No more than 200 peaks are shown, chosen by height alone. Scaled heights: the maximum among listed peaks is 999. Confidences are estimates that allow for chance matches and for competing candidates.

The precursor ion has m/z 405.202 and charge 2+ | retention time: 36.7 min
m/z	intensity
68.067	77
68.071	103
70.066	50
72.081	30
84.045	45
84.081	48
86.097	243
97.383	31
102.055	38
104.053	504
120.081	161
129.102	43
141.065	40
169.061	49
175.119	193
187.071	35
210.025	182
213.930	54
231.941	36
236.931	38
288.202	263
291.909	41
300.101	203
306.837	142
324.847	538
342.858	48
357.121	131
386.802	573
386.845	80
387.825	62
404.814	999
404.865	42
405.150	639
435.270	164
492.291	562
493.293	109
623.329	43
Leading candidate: EGMGFIR (99%)
PTMs: none; Formula: C35H56N10O10S; Protein: N-alpha-acetyltransferase 30 (MAK3, Q03503); Organism: Saccharomyces cerevisiae; Observed mass: 808.389 Da; Termini: one end was not made by the enzyme; Order not shown by the fragments: E1-G2
Peak identities: {"175.119": "y1", "288.202": "y2", "435.270": "y3", "492.291": "y4", "623.329": "y5", "187.071": "b2", "169.061": "b2-H2O", "300.101": "b3-H2O", "357.121": "b4-H2O", "102.055": "a1", "84.045": "imm(E-H2O)", "86.097": "imm(L/I)", "104.053": "imm(M)", "120.081": "imm(F)", "493.293": "y4 iso1"}

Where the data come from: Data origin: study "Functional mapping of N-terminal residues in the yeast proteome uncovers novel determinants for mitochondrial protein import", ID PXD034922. The sample originates from Saccharomyces cerevisiae. The study tests whether N-terminal acetyltransferases NatA, NatB and NatC bind translating ribosomes that make specific sets of proteins, especially mitochondrial precursors for NatC. Protein A-tagged catalytic subunits (Ard1p, Nat3p, Mak3p) were immunoprecipitated by selective translating ribosome affinity purification, with an untagged strain as control. Co-purified proteins were identified by label-free LC-MS/MS in two independent experiments. The digesting enzyme was trypsin. Spectra were acquired by HCD fragmentation; the instrument was Q Exactive.